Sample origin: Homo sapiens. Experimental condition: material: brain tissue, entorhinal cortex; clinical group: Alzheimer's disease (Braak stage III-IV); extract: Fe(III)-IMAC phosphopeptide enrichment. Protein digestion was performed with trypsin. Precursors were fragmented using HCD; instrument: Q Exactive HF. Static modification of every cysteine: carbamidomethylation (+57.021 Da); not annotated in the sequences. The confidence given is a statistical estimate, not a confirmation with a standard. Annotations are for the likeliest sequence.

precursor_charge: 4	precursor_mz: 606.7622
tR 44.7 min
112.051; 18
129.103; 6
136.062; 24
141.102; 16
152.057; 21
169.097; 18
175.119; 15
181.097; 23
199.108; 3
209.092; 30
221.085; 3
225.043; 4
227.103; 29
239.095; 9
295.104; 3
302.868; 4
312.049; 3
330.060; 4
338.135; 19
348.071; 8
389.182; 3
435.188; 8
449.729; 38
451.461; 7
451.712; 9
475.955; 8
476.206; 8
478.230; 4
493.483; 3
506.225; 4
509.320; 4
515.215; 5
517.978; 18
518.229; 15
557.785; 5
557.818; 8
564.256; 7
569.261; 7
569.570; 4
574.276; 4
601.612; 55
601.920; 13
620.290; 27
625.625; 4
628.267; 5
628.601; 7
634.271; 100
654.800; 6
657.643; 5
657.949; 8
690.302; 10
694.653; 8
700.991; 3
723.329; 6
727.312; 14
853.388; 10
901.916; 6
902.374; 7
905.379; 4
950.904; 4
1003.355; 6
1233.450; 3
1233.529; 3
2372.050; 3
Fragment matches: 141.102 is internal-PA-28, 169.097 is internal-PA, 175.119 is y1, 199.108 is a2, 209.092 is b2-18, 227.103 is b2, 338.135 is b3-18, 435.188 is b4-18, 449.729 is y7^2, 506.225 is b5-18, 515.215 is y12^3, 517.978 is y17^4, 518.229 is y17^4 isotope, 569.570 is y13^3, 601.920 is y14^3, 620.290 is y10^2, 634.271 is y15^3, 654.800 is y11-98^2, 657.949 is y16^3, 690.302 is y17^3, 723.329 is y12-98^2, 853.388 is y14-98^2, 901.916 is y15-98^2, 902.374 is y14^2, 950.904 is y15^2
Top candidate: EPEPAPPYHS[+79.9663]PEDSREHVDR (high, 99%)
Modified residues: phosphorylation on S10 | Monoisotopic mass: 2423.0179 Da | Explained intensity: 56% | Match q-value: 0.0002 | Precursor neutral mass: 2423.020 Da | Residues the ladder does not order: E1-P2, H9-S10, P11-D13, S14-D19